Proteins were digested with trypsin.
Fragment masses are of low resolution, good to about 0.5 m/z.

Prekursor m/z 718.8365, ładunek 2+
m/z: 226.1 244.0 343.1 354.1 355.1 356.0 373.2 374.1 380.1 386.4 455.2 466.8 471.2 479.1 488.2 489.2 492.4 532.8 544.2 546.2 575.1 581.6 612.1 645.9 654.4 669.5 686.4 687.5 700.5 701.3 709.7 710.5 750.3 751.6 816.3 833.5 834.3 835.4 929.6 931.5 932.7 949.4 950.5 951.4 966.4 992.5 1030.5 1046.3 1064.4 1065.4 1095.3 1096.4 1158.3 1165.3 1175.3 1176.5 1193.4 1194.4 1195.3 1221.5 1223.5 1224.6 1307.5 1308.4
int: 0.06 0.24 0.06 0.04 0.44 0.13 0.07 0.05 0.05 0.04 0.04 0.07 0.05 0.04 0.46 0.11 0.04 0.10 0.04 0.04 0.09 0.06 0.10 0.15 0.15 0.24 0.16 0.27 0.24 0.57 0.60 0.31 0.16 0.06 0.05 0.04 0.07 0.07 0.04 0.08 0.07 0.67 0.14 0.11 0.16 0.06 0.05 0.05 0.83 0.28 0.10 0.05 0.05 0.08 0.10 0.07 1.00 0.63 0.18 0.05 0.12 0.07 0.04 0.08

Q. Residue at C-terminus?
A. Lysine (K)

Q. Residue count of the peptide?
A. The peptide is 12 residues long.

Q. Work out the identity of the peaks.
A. 244.0 (y2 +PK); 373.2 (y3 +E); 488.2 (y4 +D); 750.3 (y6 +FD); 966.4 (y8 +SE); 1223.5 (y10 +KE); 687.5 (b6); 834.3 (b7 +F); 949.4 (b8 +D); 1064.4 (b9 +D); 532.8 (b9++); 1193.4 (b10 +E); 645.9 (b11++ +P); 226.1 (y2-H2O); 816.3 (b7-H2O); 931.5 (b8-H2O); 1046.3 (b9-H2O); 709.7 (precursor-H2O++); 489.2 (y4 iso1); 950.5 (b8 iso1); 1065.4 (b9 iso1); 1194.4 (b10 iso1); 1224.6 (y10 iso1)

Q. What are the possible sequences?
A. GRKESEFDDEPK
Assignment confidence: 0.99
Alternative assignments: none